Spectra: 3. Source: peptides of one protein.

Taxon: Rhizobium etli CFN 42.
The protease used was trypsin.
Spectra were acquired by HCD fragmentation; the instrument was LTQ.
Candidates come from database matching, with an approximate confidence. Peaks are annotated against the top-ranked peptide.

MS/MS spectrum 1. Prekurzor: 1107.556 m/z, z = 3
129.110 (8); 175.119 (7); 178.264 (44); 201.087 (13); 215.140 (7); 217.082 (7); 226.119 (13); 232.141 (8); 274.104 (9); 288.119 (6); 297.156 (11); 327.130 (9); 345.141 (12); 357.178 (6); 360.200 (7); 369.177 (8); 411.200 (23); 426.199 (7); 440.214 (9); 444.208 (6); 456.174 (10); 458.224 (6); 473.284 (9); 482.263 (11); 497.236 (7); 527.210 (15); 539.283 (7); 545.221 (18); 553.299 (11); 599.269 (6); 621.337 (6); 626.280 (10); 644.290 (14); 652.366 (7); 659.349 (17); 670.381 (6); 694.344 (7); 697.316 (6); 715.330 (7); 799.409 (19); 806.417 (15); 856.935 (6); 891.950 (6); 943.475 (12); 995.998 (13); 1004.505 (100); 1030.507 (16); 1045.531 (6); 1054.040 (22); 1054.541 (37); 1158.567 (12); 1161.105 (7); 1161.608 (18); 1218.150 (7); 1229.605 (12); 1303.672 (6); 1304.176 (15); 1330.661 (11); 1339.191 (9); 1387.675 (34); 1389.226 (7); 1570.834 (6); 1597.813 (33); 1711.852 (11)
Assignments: 175.119 (y(1)), 232.141 (y(2)), 360.200 (y(3)), 473.284 (y(4)), 659.349 (y(6)), 806.417 (y(7)), 943.475 (y(8)), 1030.507 (y(9)), 1158.567 (y(10)), 1229.605 (y(11)), 1330.661 (y(12)), 1387.675 (y(13)), 694.344 (y(13)++), 1597.813 (y(15)), 799.409 (y(15)++), 1711.852 (y(16)), 891.950 (y(17)++), 1004.505 (y(19)++), 1054.040 (y(20)++), 1161.105 (y(22)++), 1303.672 (y(25)++), 1339.191 (y(26)++), 201.087 (b(2)), 288.119 (b(3)), 545.221 (b(6)), 644.290 (b(7)), 715.330 (b(8)), 995.998 (y(19)-NH3++), 1045.531 (y(20)-NH3++), 456.174 (b(5)-H2O), 527.210 (b(6)-H2O), 626.280 (b(7)-H2O), 697.316 (b(8)-H2O), 215.140 (internal-IT), 217.082 (internal-ES), 226.119 (internal-PQ), 274.104 (internal-SEG), 297.156 (internal-PQA), 345.141 (internal-SEGA), 357.178 (internal-EGAV), 411.200 (internal-PQAN), 621.337 (internal-PQANPI), 1054.541 (y(20)++ isotope), 1161.608 (y(22)++ isotope), 1304.176 (y(25)++ isotope)
Sequence: AESEGAVAGDITIVPQANPIGTAQSHFGELQGR
Reliability: 0.98

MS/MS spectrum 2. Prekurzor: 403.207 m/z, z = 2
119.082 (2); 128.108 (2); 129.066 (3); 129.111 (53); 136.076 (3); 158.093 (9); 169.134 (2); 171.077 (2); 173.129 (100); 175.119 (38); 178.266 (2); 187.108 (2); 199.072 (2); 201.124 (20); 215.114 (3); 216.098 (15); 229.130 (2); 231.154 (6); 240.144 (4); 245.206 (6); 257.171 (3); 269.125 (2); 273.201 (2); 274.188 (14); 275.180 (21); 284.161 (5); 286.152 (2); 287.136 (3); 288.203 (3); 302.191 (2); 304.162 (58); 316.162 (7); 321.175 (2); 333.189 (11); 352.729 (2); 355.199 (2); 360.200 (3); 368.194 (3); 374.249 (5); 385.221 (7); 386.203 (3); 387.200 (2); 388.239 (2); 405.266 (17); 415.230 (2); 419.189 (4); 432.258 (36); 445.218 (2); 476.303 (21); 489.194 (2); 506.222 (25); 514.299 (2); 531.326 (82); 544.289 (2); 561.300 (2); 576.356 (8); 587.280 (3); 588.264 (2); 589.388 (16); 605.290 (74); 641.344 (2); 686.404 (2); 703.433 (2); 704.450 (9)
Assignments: 175.119 (y(1)), 304.162 (y(2)), 419.189 (y(3)), 506.222 (y(4)), 605.290 (y(5)), 201.124 (b(2)), 158.093 (y(1)-NH3), 286.152 (y(2)-H2O), 287.136 (y(2)-NH3), 489.194 (y(4)-NH3), 587.280 (y(5)-H2O), 588.264 (y(5)-NH3), 173.129 (a(2)), 187.108 (internal-VS)
Sequence: SIVSDER
Reliability: 0.99

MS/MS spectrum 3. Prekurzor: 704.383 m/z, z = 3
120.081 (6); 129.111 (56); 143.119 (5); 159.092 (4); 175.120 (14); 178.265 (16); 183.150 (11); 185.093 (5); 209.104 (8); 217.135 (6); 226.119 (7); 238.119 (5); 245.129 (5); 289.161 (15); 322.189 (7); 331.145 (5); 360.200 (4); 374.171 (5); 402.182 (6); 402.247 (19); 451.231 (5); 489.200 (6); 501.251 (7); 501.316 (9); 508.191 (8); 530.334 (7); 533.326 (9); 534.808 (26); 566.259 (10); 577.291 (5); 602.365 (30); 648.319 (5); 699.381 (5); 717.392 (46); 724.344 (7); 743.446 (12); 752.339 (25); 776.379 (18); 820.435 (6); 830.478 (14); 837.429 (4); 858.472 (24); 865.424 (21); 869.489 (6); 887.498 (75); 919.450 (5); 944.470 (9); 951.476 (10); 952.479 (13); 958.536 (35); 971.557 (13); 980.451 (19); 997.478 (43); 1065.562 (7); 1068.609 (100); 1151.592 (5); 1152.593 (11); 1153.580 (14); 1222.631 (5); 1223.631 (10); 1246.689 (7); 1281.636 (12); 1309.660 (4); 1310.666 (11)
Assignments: 175.120 (y(1)), 530.334 (y(4)), 743.446 (y(6)), 858.472 (y(7)), 971.557 (y(8)), 1068.609 (y(9)), 534.808 (y(9)++), 331.145 (b(3)), 402.182 (b(4)), 501.251 (b(5)), 648.319 (b(6)), 776.379 (b(8)), 944.470 (b(10)), 226.119 (internal-AGP), 120.081 (F immonium)
Sequence: MAQAVFAGPAVPLDNVEIIR
Reliability: 0.99

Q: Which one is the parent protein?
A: Hypothetical conserved protein (RHE_CH00285, Q2KDH8).

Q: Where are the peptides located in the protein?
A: AESEGAVAGDITIVPQANPIGTAQSHFGELQGR (61-93), SIVSDER (245-251), MAQAVFAGPAVPLDNVEIIR (252-271).

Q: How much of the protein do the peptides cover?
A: 17% (60 of 353 residues).